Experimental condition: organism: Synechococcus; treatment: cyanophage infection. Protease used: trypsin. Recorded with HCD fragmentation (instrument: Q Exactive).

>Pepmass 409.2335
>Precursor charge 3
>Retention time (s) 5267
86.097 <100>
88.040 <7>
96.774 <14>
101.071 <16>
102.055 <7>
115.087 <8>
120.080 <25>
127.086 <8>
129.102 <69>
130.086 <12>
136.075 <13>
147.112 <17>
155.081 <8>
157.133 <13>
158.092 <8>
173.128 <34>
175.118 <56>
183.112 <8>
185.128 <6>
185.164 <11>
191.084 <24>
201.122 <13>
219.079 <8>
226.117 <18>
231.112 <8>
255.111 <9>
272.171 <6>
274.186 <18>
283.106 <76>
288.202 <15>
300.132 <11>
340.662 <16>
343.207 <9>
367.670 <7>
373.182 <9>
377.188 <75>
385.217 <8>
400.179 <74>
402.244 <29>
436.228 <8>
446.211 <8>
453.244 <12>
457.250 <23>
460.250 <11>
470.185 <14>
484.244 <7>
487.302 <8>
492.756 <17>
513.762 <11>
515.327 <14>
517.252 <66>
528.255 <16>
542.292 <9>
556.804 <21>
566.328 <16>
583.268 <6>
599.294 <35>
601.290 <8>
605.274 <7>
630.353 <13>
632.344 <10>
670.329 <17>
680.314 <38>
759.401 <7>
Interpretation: LKPQEDLQVR
Chance of being right: 99%
Mods: none
Elemental formula: C53H92N16O17
Calculated monoisotopic mass: 1224.6826 Da
Precursor mass error: -3.2 ppm
Explained intensity: 27%
Bonds covered: 8 of 9
Order not shown by the fragments: P3-Q4
Explained peaks: {"86.097": "imm(L/I)", "88.040": "imm(D)", "101.071": "imm(Q)", "102.055": "imm(E)", "158.092": "y1-NH3", "175.118": "y1", "274.186": "y2", "385.217": "y3-NH3", "402.244": "y3", "470.185": "internal-PQED", "484.244": "y8-NH3^2", "492.756": "y8^2", "515.327": "y4", "556.804": "y9^2", "583.268": "internal-PQEDL", "630.353": "y5", "759.401": "y6"}